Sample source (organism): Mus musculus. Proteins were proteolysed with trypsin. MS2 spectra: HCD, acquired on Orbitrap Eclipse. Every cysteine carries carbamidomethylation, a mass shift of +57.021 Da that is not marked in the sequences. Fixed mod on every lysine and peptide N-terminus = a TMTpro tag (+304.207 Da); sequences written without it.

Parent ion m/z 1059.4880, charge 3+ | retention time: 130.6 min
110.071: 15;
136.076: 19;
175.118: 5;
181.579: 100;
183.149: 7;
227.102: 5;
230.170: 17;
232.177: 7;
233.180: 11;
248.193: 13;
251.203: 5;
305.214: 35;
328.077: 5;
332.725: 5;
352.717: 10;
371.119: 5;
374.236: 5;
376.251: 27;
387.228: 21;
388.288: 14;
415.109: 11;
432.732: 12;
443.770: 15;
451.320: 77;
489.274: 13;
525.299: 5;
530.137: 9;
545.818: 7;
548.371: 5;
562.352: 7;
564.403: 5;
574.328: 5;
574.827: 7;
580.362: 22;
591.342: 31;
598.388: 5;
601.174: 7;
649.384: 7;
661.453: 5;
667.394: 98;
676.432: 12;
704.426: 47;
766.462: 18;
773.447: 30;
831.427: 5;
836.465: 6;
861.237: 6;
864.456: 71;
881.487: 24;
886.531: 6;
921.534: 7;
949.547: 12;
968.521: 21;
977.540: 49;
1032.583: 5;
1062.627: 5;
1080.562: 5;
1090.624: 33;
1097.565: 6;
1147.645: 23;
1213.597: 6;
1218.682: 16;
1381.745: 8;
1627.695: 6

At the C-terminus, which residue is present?
That is lysine (K).

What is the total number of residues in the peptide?
Peptide length = 24 residues.

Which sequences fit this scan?
ATGGLCLLGAYADS[Phospho]DDDESDVSEK (0.95)

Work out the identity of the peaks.
667.394 y3, 451.320 y1, 864.456 b6, 977.540 b7, 704.426 b5, 305.214 whole tag, 1090.624 b8, 591.342 b4, 376.251 b1, 881.487 y5, 1147.645 b9, 580.362 y2, 968.521 y6, 136.076 Y immonium, 766.462 y4, 1218.682 b10, 432.732 y5-NH3^2, 949.547 a7, 676.432 a5, 1381.745 b11, 562.352 y2-H2O, 649.384 y3-H2O, 836.465 a6, 1097.565 y7, 1062.627 a8